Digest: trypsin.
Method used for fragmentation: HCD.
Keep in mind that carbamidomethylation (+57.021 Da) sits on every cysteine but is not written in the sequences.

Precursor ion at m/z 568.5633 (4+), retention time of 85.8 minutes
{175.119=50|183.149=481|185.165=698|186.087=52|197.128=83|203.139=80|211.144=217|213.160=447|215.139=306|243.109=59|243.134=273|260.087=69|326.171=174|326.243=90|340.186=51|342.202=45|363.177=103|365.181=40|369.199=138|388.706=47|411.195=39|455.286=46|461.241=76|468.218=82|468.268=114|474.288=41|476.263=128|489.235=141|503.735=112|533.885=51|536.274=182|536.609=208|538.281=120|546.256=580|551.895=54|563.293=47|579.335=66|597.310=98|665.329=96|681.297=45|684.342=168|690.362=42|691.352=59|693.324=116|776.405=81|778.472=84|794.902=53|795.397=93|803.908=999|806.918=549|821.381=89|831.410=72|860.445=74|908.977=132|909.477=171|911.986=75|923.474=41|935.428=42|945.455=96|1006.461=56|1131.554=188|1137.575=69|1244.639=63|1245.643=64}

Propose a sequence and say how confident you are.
{"LVLEPIPGAHISVNFSEVGHR": 0.99}

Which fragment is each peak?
{"y1": 175.119, "y3": 369.199, "y4": 468.268, "y5": 597.310, "y6": 684.342, "y7": 831.410, "y8": 945.455, "y10": 1131.554, "y11": 1244.639, "y12(2+)": 691.352, "y12(3+)": 461.241, "y15(2+)": 803.908, "y15(3+)": 536.274, "y16(2+)": 860.445, "y17(2+)": 908.977, "b2": 213.160, "b3": 326.243, "b4": 455.286, "y15-18(2+)": 794.902, "y15-17(2+)": 795.397, "a2": 185.165, "internal PI-28": 183.149, "internal PI": 211.144, "internal LE-28": 215.139, "internal LE": 243.134, "internal LEP": 340.186, "internal VLE": 342.202, "internal PGAH": 363.177, "internal PGAHI": 476.263, "internal PGAHIS": 563.293, "y15(3+) iso1": 536.609, "y17(2+) iso1": 909.477, "y11 iso1": 1245.643}

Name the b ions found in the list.
b2, b3 and b4.

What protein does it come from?
Ras-associating and dilute domain-containing protein (RADIL, Q96JH8), residues 315 to 335.

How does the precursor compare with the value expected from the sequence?
theoretical_mz=568.5616; error=+3.1 ppm.

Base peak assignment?
At m/z 803.908 the ion is y15(2+), which denotes the last 15 residues (PGAHISVNFSEVGHR), charge 2+.